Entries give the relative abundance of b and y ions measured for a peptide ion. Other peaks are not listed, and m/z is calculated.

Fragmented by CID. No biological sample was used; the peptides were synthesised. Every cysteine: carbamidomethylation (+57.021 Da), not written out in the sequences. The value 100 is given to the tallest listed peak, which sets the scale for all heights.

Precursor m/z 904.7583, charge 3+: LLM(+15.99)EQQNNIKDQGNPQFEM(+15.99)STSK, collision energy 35
(335.19 1.0%) y3
(374.21 5.0%) b3
(422.22 3.0%) y4
(423.19 2.0%) y7++
(487.22 1.0%) y8++
(503.25 6.0%) b4
(535.74 33.0%) y9++
(569.26 7.0%) y5
(592.77 4.0%) y10++
(614.82 1.0%) b10++
(621.28 3.0%) y11++
(631.31 9.0%) b5
(672.33 6.0%) b11++
(685.31 6.0%) y12++
(698.30 14.0%) y6
(736.36 11.0%) b12++
(742.82 6.0%) y13++
(759.37 7.0%) b6
(764.87 8.0%) b13++
(806.87 32.0%) y14++
(821.90 58.0%) b14++
(845.37 24.0%) y7
(863.41 17.0%) y15++
(870.42 5.0%) b15++
(873.41 17.0%) b7
(920.43 9.0%) y16++
(934.45 4.0%) b16++
(973.43 4.0%) y8
(977.45 19.0%) y17++
(987.46 6.0%) b8
(1007.99 8.0%) b17++
(1041.48 19.0%) y18++
(1070.48 100.0%) y9
(1072.51 23.0%) b18++
(1100.54 21.0%) b9
(1105.51 12.0%) y19++
(1146.03 5.0%) b19++
(1170.03 27.0%) y20++
(1184.53 8.0%) y10
(1228.64 4.0%) b10
(1240.07 2.0%) b21++
(1241.55 18.0%) y11
(1243.55 26.0%) y21++
(1283.58 3.0%) b22++
(1343.66 5.0%) b11
(1369.61 3.0%) y12
(1471.72 3.0%) b12
(1484.63 3.0%) y13
(1528.74 2.0%) b13
(1642.79 11.0%) b14

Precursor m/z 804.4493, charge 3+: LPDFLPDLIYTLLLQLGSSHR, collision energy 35
(243.62 5.0%) y4++
(312.18 2.0%) y2
(326.17 4.0%) b3
(328.68 1.0%) y6++
(392.71 2.0%) y7++
(399.21 4.0%) y3
(449.25 2.0%) y8++
(473.24 14.0%) b4
(486.24 7.0%) y4
(505.79 3.0%) y9++
(543.26 22.0%) y5
(562.33 3.0%) y10++
(586.32 11.0%) b5
(612.86 3.0%) y11++
(656.35 16.0%) y6
(683.38 4.0%) b6
(694.39 3.0%) y12++
(750.93 2.0%) y13++
(784.41 13.0%) y7
(807.47 1.0%) y14++
(864.99 1.0%) y15++
(897.49 10.0%) y8
(911.49 4.0%) b8
(913.51 100.0%) y16++
(970.05 21.0%) y17++
(1010.57 6.0%) y9
(1024.57 5.0%) b9
(1043.59 17.0%) y18++
(1101.10 29.0%) y19++
(1119.11 2.0%) b20++
(1123.66 2.0%) y10
(1149.63 4.0%) y20++
(1187.63 1.0%) b10
(1224.71 2.0%) y11
(1288.68 2.0%) b11
(1387.77 1.0%) y12
(1401.77 3.0%) b12
(1514.85 2.0%) b13

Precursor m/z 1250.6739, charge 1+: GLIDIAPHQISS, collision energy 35
(434.22 4.0%) y4
(571.28 12.0%) y5
(583.34 2.0%) b6
(668.34 80.0%) y6
(739.37 17.0%) y7
(817.46 14.0%) b8
(852.46 12.0%) y8
(945.52 62.0%) b9
(967.48 7.0%) y9
(1058.60 100.0%) b10
(1080.57 4.0%) y10
(1145.63 31.0%) b11

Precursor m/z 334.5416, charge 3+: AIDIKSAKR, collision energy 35
(175.12 1.0%) y1
(185.13 7.0%) b2
(295.19 3.0%) y5++
(300.16 1.0%) b3
(351.73 8.0%) y6++
(409.25 100.0%) y7++
(461.28 1.0%) y4
(465.79 8.0%) y8++

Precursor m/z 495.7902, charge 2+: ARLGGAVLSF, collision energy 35
(166.09 22.0%) y1
(228.15 2.0%) b2
(253.12 59.0%) y2
(341.23 1.0%) b3
(366.20 22.0%) y3
(369.73 12.0%) b8++
(398.25 2.0%) b4
(413.25 67.0%) b9++
(465.27 5.0%) y4
(526.31 7.0%) b6
(625.38 40.0%) b7
(738.46 100.0%) b8
(763.43 3.0%) y8
(825.49 45.0%) b9

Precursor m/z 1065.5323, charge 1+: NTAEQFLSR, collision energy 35
(375.24 6.0%) y3
(416.18 6.0%) b4
(522.30 3.0%) y4
(544.24 12.0%) b5
(650.36 100.0%) y5
(691.30 16.0%) b6
(804.39 7.0%) b7
(850.44 13.0%) y7
(891.42 6.0%) b8
(951.49 9.0%) y8

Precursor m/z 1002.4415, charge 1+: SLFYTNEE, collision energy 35
(348.19 7.0%) b3
(391.15 6.0%) y3
(492.19 26.0%) y4
(511.26 8.0%) b4
(612.30 19.0%) b5
(655.26 61.0%) y5
(726.35 18.0%) b6
(802.33 66.0%) y6
(855.39 100.0%) b7

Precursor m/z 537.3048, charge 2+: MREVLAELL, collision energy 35
(245.19 12.0%) y2
(374.23 5.0%) y3
(415.22 17.0%) b7++
(445.27 6.0%) y4
(471.78 100.0%) y8++
(516.26 11.0%) b4
(558.35 2.0%) y5
(629.34 11.0%) b5
(700.38 12.0%) b6
(829.42 37.0%) b7
(942.56 17.0%) y8

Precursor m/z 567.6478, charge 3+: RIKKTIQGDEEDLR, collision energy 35
(175.12 1.0%) y1
(288.20 33.0%) y2
(370.76 2.0%) b6++
(403.23 2.0%) y3
(417.19 1.0%) y7++
(434.79 3.0%) b7++
(520.81 5.0%) b9++
(526.38 2.0%) b4
(532.27 2.0%) y4
(537.76 2.0%) y9++
(585.34 2.0%) b10++
(649.86 2.0%) b11++
(661.32 3.0%) y5
(707.37 100.0%) b12++
(740.51 3.0%) b6
(763.91 2.0%) b13++
(776.34 1.0%) y6
(833.36 6.0%) y7
(868.57 1.0%) b7
(961.42 1.0%) y8

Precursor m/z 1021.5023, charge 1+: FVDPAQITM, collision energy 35
(492.25 2.0%) y4
(530.26 1.0%) b5
(658.32 19.0%) b6
(660.34 30.0%) y6
(771.40 100.0%) b7
(775.37 11.0%) y7
(872.45 35.0%) b8

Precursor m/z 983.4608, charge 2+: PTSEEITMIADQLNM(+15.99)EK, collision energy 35
(415.18 6.0%) b4
(423.19 8.0%) y3
(482.72 1.0%) y8++
(537.23 23.0%) y4
(544.22 17.0%) b5
(650.32 15.0%) y5
(655.31 4.0%) y11++
(657.31 28.0%) b6
(711.85 1.0%) y12++
(758.36 23.0%) b7
(776.37 3.0%) y13++
(778.38 32.0%) y6
(840.89 2.0%) y14++
(884.41 6.0%) y15++
(889.40 28.0%) b8
(893.40 48.0%) y7
(934.93 4.0%) y16++
(964.44 100.0%) y8
(1002.48 33.0%) b9
(1073.52 26.0%) b10
(1077.52 62.0%) y9
(1188.55 21.0%) b11
(1208.56 32.0%) y10
(1309.61 62.0%) y11
(1316.60 9.0%) b12
(1422.70 13.0%) y12
(1429.69 17.0%) b13
(1543.73 7.0%) b14
(1551.74 7.0%) y13
(1680.78 3.0%) y14
(1690.77 7.0%) b15
(1767.81 3.0%) y15
(1819.81 5.0%) b16

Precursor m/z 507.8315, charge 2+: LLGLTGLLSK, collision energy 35
(227.18 23.0%) b2
(234.14 3.0%) y2
(284.20 8.0%) b3
(347.23 3.0%) y3
(366.24 2.0%) y7++
(394.75 8.0%) y8++
(397.28 8.0%) b4
(451.29 5.0%) y9++
(460.31 3.0%) y4
(498.33 42.0%) b5
(517.33 10.0%) y5
(555.35 3.0%) b6
(618.38 30.0%) y6
(668.43 5.0%) b7
(731.47 5.0%) y7
(781.52 2.0%) b8
(788.49 100.0%) y8
(868.55 2.0%) b9
(901.57 4.0%) y9